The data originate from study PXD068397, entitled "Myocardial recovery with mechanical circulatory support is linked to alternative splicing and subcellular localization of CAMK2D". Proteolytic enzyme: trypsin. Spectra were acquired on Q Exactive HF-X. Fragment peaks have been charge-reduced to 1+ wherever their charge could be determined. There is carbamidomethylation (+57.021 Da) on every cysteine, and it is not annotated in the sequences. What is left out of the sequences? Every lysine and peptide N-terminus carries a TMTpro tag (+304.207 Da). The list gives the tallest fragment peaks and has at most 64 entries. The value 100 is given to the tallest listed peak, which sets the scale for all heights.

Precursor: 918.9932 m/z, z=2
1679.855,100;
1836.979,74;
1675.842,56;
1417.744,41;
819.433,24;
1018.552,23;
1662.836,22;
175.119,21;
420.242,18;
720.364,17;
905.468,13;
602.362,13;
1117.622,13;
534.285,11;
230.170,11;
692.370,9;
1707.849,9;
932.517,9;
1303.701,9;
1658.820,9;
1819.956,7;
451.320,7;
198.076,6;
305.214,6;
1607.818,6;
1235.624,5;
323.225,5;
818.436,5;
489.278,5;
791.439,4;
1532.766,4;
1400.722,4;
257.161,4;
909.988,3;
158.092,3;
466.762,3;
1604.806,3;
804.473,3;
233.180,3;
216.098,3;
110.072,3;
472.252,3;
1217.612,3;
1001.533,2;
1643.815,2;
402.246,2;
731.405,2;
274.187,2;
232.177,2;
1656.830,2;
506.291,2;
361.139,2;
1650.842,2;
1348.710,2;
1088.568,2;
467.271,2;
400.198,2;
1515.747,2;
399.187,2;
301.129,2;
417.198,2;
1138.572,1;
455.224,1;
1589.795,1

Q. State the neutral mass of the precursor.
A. 1835.972 Da, which is the difference m/z − 1.00728 multiplied by 2.

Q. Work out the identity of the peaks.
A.
1836.979 precursor
1417.744 y12
819.433 b4
1018.552 y9
175.119 y1
420.242 b1
720.364 b3
905.468 y8
602.362 y5
1117.622 y10
534.285 b2
692.370 a3
932.517 b5
1303.701 y11
305.214 tag ion
1235.624 b8
818.436 y7
489.278 y4
791.439 a4
1400.722 y12-NH3
257.161 y2-NH3
909.988 precursor-H2O²⁺
158.092 y1-NH3
216.098 int. SQ
472.252 y4-NH3
1217.612 b8-H2O
1001.533 b6-H2O
402.246 y3
731.405 y6
274.187 y2
506.291 a2
1348.710 b9
1088.568 b7-H2O
400.198 int. NWV
301.129 int. NW
417.198 int. LSSE

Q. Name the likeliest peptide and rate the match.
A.
* DNWVLSSEISQVR, 0.99

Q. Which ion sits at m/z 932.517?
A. You are looking at b5 at m/z 932.517, which corresponds to the first 5 residues (DNWVL), charge 1+.

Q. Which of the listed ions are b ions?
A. b1, b2, b3, b4, b5, b8 and b9.

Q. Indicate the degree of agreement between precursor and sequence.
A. With a calculated m/z of 918.9924, the error comes to +0.9 ppm.